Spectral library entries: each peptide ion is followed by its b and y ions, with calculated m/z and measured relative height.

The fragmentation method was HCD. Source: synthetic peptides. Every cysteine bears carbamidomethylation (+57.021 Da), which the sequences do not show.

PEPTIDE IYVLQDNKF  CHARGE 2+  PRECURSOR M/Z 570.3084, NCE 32
166.086 110 y1
277.155 999 b2
294.181 110 y2
376.223 240 b3
408.224 190 y3
489.307 20 b4
523.251 220 y4
651.310 250 y5
764.394 559 y6
846.436 150 b7
863.462 769 y7
1026.526 270 y8

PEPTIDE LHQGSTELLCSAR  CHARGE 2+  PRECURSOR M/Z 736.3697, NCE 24
175.119 40 y1
251.150 919 b2
333.188 30 y3
379.209 300 b3
436.230 50 b4
493.219 100 y4
523.262 20 b5
606.303 50 y5
611.298 80 y11 2+
679.828 689 y12 2+
719.387 50 y6
753.353 30 b7
848.429 60 y7
866.437 50 b8
949.477 70 y8
979.521 30 b9
1036.509 60 y9
1093.531 420 y10
1139.551 30 b10
1221.589 999 y11

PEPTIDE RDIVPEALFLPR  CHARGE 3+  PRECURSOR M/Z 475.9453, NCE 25
175.119 30 y1
266.666 50 y4 2+
272.172 170 y2
291.174 70 b5 2+
323.208 80 y5 2+
355.695 60 b6 2+
385.219 60 b3
385.256 270 y3
391.214 140 b7 2+
447.756 30 b8 2+
471.774 210 y8 2+
484.288 609 b4
532.324 999 y4
645.408 280 y5
710.383 460 b6
716.445 230 y6
781.420 699 b7
845.488 70 y7
894.504 170 b8
942.541 50 y8
1041.573 20 b9

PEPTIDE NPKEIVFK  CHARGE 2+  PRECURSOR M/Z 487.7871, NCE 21
147.113 270 y1
212.103 90 b2
294.181 240 y2
340.198 30 b3
341.200 30 b6 2+
382.239 789 y6 2+
393.250 70 y3
414.734 30 b7 2+
430.766 999 y7 2+
469.241 70 b4
506.334 100 y4
582.325 50 b5
635.376 280 y5
681.393 220 b6
763.471 220 y6
828.461 260 b7
860.524 90 y7

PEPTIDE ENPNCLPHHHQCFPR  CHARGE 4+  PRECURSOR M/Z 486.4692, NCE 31
175.119 60 y1
244.093 110 b2
272.172 130 y2
405.858 80 y9 3+
419.240 80 y3
422.698 220 y6 2+
443.552 20 y10 3+
491.227 380 y7 2+
496.896 60 y11 3+
534.910 100 y12 3+
559.757 240 y8 2+
567.261 589 y13 3+
579.271 160 y4
608.283 999 y9 2+
664.825 130 y10 2+
707.329 190 y5
744.840 330 y11 2+
801.862 360 y12 2+
844.388 290 y6
981.447 170 y7
1118.506 40 y8
1215.559 80 y9

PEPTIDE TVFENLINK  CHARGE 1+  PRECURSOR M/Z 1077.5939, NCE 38
147.113 122 y1
201.123 999 b2
261.156 661 y2
348.192 419 b3
374.240 257 y3
477.234 230 b4
487.324 81 y4
591.277 175 b5
601.367 67 y5
704.361 257 b6

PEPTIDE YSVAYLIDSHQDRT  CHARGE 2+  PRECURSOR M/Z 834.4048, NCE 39
120.066 40 y1
251.103 569 b2
276.167 549 y2
350.171 180 b3
391.194 100 y3
421.208 210 b4
429.689 40 y7 2+
486.231 40 y8 2+
519.252 130 y4
656.311 150 y5
743.343 999 y6
858.370 390 y7
971.454 390 y8
1084.538 350 y9
1247.601 250 y10
1318.639 200 y11

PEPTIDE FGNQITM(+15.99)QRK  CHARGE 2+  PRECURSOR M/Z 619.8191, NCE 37
147.113 83 y1
205.097 402 b2
303.214 111 y2
319.140 458 b3
340.181 42 y5 2+
396.723 28 y6 2+
431.272 222 y3
447.199 375 b4
460.753 55 y7 2+
517.774 83 y8 2+
546.285 111 y9 2+
560.283 83 b5
578.308 208 y4
679.356 999 y5
792.440 513 y6
920.498 125 y7
1034.541 42 y8
1091.563 55 y9